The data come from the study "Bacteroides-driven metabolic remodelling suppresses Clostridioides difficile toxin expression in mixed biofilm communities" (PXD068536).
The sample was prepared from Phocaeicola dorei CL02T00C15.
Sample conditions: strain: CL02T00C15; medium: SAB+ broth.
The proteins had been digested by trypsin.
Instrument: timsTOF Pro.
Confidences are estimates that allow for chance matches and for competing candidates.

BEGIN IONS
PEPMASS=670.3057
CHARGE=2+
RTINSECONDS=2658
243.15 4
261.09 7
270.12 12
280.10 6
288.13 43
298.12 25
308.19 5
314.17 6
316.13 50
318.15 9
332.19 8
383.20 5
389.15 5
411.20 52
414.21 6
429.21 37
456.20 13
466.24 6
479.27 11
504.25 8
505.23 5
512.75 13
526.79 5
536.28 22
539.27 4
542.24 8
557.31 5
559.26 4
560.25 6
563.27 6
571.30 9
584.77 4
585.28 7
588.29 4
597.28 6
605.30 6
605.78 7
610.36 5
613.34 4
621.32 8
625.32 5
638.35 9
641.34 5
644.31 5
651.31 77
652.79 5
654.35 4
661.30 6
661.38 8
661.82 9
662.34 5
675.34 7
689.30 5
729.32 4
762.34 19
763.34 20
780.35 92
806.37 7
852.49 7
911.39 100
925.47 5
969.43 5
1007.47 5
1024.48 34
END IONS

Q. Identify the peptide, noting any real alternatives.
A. EWLMEN(+0.98)GFQGK
Assignment confidence: 99%

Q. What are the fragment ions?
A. y(3) (332.19), y(5) (536.28), y(6) (651.31), y(7) (780.35), y(8) (911.39), y(8)²⁺ (456.20), y(9) (1024.48), y(9)²⁺ (512.75), y(10)²⁺ (605.78), b(2) (316.13), b(3) (429.21), b(4) (560.25), b(5) (689.30), y(7)-H2O (762.34), b(2)-H2O (298.12), b(3)-H2O (411.20), b(4)-H2O (542.24), a(2) (288.13), parent-H2O²⁺ (661.30), int(ME) (261.09)

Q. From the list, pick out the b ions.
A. b2, b3, b4 and b5.

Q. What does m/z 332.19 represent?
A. m/z 332.19, ion y(3), the last 3 residues (QGK), charge 1+.